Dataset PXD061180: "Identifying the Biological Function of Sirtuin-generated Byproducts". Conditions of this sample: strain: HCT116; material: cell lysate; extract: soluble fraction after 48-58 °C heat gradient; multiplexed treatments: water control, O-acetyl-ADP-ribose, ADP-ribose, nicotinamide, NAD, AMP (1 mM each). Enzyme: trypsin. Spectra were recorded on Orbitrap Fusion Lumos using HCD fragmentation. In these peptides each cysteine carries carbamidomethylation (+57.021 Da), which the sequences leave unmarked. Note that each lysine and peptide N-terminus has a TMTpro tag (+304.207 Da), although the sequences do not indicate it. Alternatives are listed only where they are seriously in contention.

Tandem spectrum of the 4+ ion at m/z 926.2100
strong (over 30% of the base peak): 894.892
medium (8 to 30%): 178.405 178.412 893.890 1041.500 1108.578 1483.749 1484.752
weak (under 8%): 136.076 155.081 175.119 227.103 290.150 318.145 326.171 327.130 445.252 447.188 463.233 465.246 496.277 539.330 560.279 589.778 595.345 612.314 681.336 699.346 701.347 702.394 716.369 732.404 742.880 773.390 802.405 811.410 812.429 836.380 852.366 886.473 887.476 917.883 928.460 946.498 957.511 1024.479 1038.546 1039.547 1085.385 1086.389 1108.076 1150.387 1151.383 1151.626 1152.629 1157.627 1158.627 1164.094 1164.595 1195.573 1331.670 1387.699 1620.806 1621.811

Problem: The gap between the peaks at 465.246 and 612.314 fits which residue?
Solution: The residue matching the gap of 147.068 is phenylalanine (F), residue mass 147.068.

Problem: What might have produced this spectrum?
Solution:
1. CFSIDNPGYEPEVVAVHPGGDTVAIGGVDGNVR (0.99)

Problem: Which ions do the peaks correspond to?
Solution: 136.076 = imm Y, 175.119 = y(1), 318.145 = internal PGY, 326.171 = internal PEV, 327.130 = internal DNP, 445.252 = y(4), 447.188 = internal PGYE, 465.246 = b(1), 496.277 = internal PEVVA, 560.279 = y(5), 595.345 = internal PEVVAV, 612.314 = b(2), 681.336 = b(3)-H2O, 699.346 = b(3), 716.369 = y(7), 773.390 = y(8), 812.429 = b(4), 886.473 = y(9), 887.476 = y(9) M+1, 957.511 = y(10), 1024.479 = b(6)-NH3, 1039.547 = y(11)-NH3, 1041.500 = b(6), 1108.076 = y(23)++, 1108.578 = y(23)++ M+1, 1157.627 = y(12), 1158.627 = y(12) M+1, 1164.094 = y(24)-NH3++, 1164.595 = y(24)-NH3++ M+1, 1195.573 = b(8), 1483.749 = y(16), 1484.752 = y(16) M+1, 1620.806 = y(17), 1621.811 = y(17) M+1

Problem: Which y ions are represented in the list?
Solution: y1, y4, y5, y7, y8, y9, y10, y12, y16, y17 and y23.

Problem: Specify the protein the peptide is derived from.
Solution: WD repeat-containing protein 1 (WDR1, O75083), residues 438 to 470.